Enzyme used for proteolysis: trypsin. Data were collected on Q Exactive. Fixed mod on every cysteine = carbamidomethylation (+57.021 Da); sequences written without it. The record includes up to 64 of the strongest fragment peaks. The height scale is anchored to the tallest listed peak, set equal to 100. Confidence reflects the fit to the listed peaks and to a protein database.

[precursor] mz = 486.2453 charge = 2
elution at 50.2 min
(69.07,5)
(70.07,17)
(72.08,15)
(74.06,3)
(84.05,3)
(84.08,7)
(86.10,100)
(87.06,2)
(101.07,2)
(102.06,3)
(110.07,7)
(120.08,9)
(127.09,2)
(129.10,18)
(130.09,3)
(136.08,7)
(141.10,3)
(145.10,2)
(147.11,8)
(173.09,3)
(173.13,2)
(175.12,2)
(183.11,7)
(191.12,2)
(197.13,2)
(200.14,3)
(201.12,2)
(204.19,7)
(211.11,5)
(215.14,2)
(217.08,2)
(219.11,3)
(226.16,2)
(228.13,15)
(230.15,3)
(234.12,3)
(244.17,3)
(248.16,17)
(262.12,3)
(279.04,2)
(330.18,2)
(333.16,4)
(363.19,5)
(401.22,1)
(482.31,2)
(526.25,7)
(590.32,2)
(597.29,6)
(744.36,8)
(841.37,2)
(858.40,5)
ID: INFAYDTK (confidence 0.99)
PTMs: none
Formula: C45H66N10O14
Precursor error: +0.1 ppm
Share of listed intensity explained: 72%
Measured neutral mass: 970.476 Da
Fragment ions: 74.06 is immonium T, 84.08 is immonium K-NH3, 86.10 is immonium L/I, 87.06 is immonium N, 120.08 is immonium F, 129.10 is y1-H2O+, 130.09 is y1-NH3+, 136.08 is immonium Y, 147.11 is y1+, 191.12 is int FA-CO, 200.14 is a2+, 211.11 is b2-NH3+, 217.08 is int DT, 219.11 is int FA, 228.13 is b2+, 230.15 is y2-H2O+, 234.12 is int NF-CO, 248.16 is y2+, 262.12 is int NF, 333.16 is int NFA, 363.19 is y3+, 526.25 is y4+, 597.29 is y5+, 744.36 is y6+, 841.37 is y7-NH3+, 858.40 is y7+